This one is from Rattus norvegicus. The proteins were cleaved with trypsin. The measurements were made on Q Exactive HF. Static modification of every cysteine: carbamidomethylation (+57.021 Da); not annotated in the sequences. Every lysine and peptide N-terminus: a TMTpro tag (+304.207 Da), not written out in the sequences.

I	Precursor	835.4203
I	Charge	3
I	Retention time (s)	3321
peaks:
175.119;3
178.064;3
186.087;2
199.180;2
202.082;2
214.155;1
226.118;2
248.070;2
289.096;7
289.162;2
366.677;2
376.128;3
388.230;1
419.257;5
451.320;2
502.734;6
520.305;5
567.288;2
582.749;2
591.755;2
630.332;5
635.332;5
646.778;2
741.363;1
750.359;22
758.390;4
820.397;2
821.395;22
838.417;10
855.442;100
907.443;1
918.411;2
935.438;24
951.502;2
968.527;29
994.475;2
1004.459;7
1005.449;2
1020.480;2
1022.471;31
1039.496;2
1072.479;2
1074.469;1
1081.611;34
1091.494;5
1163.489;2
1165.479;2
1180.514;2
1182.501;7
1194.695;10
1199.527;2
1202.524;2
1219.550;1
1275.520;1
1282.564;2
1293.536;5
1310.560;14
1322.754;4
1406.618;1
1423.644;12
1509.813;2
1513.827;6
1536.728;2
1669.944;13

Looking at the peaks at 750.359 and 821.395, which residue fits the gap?
Peak-to-peak difference 71.036; matches alanine (A), residue mass 71.037.

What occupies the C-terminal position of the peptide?
Arginine, written R.

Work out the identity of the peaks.
175.119 [y1 +R]; 289.162 [y2 +N]; 388.230 [y3 +V]; 630.332 [y5 +NQ]; 758.390 [y6 +Q]; 855.442 [y7 +P]; 968.527 [y8 +I]; 1081.611 [y9 +I]; 1194.695 [y10 +I]; 1322.754 [y11 +Q]; 419.257 [b1 +N]; 520.305 [b2 +T]; 635.332 [b3 +N(deam)]; 750.359 [b4 +D]; 821.395 [b5 +A]; 935.438 [b6 +N]; 1022.471 [b7 +S]; 1182.501 [b8 +C]; 1310.560 [b9 +Q]; 1423.644 [b10 +I]; 1536.728 [b11 +I]; 741.363 [y6-NH3]; 838.417 [y7-NH3]; 951.502 [y8-NH3]; 918.411 [b6-NH3]; 1004.459 [b7-H2O]; 1005.449 [b7-NH3]; 1165.479 [b8-NH3]; 1293.536 [b9-NH3]; 1406.618 [b10-NH3]; 907.443 [a6]; 994.475 [a7]; 1282.564 [a9]; 186.087 [int AN]; 202.082 [int NS]; 226.118 [int PQ]; 248.070 [int SC]; 289.096 [int CQ]; 376.128 [int SCQ]; 567.288 [int PQNQV]

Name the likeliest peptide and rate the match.
NTN(deam)DANSCQIIIPQNQVNR
Chance of being right: 99%

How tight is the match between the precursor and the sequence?
From the calculated m/z, 835.4209, an error of -0.8 ppm follows.

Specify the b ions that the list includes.
b1, b2, b3, b4, b5, b6, b7, b8, b9, b10 and b11.

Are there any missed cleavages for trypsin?
None present.

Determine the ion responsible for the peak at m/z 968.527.
The peak at m/z 968.527 comes from y8, that is, the last 8 residues (IPQNQVNR), charge 1+.